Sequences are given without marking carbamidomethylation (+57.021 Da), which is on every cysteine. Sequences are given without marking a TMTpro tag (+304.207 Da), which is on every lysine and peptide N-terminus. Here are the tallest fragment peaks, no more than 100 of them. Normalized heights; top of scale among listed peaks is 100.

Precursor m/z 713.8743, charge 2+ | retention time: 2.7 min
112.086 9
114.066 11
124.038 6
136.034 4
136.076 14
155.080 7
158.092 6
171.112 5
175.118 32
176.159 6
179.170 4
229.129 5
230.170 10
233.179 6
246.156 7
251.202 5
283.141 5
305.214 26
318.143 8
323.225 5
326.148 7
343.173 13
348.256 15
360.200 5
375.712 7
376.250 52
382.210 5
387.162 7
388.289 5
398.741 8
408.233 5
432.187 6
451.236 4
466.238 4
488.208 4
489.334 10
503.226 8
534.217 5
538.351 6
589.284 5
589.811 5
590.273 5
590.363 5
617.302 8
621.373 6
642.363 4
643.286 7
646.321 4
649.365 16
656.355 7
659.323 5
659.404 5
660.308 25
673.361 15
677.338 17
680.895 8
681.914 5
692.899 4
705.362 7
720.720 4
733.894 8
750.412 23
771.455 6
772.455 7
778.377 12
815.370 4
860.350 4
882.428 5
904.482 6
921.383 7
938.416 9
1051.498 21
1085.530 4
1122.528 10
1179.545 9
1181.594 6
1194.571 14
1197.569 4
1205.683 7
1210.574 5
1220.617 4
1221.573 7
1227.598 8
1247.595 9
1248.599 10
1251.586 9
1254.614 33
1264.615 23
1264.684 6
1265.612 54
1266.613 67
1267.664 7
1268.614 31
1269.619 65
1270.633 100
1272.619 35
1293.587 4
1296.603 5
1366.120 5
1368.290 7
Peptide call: ALCTPGYNAR
How sure: confident, 99%
Mods: only the fixed ones; Elemental formula: C55[13C]7H100N16[15N]2O18S; Precursor mass error: -1.3 ppm; Intensity explained: 31%; Bond coverage: 8 of 9; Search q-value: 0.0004; Protein match: Protein HGH1 homolog (HGH1, Q9BTY7); Residues: 161-170; Measured neutral mass: 1425.734 Da; Stretches of unproven order: P5-G6
Peak annotations: 112.086 [imm R-17] | 136.076 [imm Y] | 158.092 [y1-17] | 175.118 [y1] | 229.129 [y2-17] | 246.156 [y2] | 305.214 [whole tag] | 318.143 [internal PGY] | 343.173 [y3-17] | 348.256 [a1] | 360.200 [y3] | 376.250 [b1] | 432.187 [internal PGYN] | 489.334 [b2] | 503.226 [internal PGYNA] | 621.373 [a3] | 649.365 [b3] | 660.308 [y6-17] | 677.338 [y6] | 705.362 [parent-17(2+)] | 750.412 [b4] | 778.377 [y7] | 904.482 [b6] | 921.383 [y8-17] | 938.416 [y8] | 1051.498 [y9] | 1181.594 [b8]

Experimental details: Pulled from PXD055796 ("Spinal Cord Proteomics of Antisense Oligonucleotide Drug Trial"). Taxonomy: Homo sapiens. Experimental condition: run type: fraction series; material: spinal cord tissue; extract: high-pH reversed-phase peptide fraction; fraction: 86. Enzymatic digestion was performed using trypsin. How were the spectra acquired? On Orbitrap Astral, using HCD.